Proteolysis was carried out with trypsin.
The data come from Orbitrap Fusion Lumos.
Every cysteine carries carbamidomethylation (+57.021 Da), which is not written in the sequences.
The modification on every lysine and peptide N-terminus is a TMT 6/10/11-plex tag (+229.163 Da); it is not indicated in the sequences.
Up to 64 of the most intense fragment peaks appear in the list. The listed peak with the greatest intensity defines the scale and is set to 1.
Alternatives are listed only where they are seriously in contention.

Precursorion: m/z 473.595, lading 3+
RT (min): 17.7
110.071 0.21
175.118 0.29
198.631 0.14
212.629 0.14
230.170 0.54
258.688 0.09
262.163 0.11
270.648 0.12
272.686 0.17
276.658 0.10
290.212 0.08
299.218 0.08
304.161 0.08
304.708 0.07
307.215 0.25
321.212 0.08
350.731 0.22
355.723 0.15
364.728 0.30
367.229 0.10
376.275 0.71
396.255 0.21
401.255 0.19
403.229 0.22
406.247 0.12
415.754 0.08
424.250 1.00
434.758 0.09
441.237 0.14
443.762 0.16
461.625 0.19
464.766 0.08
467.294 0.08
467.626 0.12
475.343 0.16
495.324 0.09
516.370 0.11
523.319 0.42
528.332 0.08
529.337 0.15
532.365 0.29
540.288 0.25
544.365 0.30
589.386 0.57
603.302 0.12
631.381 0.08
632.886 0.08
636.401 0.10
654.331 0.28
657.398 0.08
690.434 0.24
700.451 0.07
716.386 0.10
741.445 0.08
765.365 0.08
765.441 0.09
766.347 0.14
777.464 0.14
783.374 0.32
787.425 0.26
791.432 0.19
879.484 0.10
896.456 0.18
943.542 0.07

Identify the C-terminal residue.
The residue is arginine (R).

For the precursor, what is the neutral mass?
A neutral mass of 1417.763 Da follows from (m/z − 1.00728) × 3.

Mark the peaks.
175.118 y1; 304.161 y2; 403.229 y3; 540.288 y4; 270.648 y4++; 654.331 y5; 783.374 y6; 896.456 y7; 424.250 b2; 212.629 b2++; 523.319 b3; 262.163 b3++; 636.401 b4; 765.441 b5; 879.484 b6; 765.365 y6-H2O; 766.347 y6-NH3; 396.255 a2; 495.324 a3; 110.071 imm. H; 230.170 cleaved tag

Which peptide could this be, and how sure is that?
GHVLENHVER - secure

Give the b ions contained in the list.
b2, b3, b4, b5 and b6.

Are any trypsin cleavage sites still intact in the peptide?
None were missed.

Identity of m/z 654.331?
The annotation at m/z 654.331 is y5, which stands for the last 5 residues (NHVER), charge 1+.